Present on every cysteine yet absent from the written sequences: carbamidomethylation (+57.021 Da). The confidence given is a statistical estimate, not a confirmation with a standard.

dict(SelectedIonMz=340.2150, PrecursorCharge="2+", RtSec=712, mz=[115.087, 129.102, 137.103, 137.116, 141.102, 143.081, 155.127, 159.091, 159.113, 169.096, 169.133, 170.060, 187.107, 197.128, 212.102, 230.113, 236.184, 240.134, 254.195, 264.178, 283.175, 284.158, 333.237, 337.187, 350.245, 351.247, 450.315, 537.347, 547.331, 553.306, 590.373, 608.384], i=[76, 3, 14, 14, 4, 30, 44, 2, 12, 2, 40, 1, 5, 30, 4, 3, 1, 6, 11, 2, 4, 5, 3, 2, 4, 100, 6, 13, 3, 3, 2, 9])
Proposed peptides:
- AASVPVK(+8.01), probability 0.99
Modified residues: a heavy SILAC label on K7; Molecular formula: C24[13C]6H54N6[15N]2O9; Monoisotopic mass: 678.4156 Da; Mass error: -0.2 ppm; Intensity explained: 90%; Bond coverage: 6 of 6; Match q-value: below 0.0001; Source protein: Treacle protein (TCOF1, Q13428); Species: Homo sapiens; Neutral mass: 678.415 Da; Order not shown by the fragments: none
Interpreted peaks:
115.087: a2
137.116: y1-H2O
143.081: b2
155.127: y1
159.113: int. SV-CO
169.096: int. SV-H2O
169.133: int. VP-CO
187.107: int. SV
197.128: int. VP
212.102: b3-H2O
230.113: b3
236.184: y2-H2O
254.195: y2
284.158: int. SVP
333.237: y3-H2O
351.247: y3
450.315: y4
537.347: y5
590.373: y6-H2O
608.384: y6

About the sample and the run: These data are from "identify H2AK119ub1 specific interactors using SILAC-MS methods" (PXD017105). The sample under study is from Homo sapiens. Sample conditions: strain: HEK293T; material: nuclear extract pull-down; extract: mononucleosome pull-down, in-gel digest; bait: H2AK119ub1 mononucleosome and unmodified H2A mononucleosome mixed. Protein cleavage by trypsin. MS instrument: Q Exactive | fragmentation: HCD.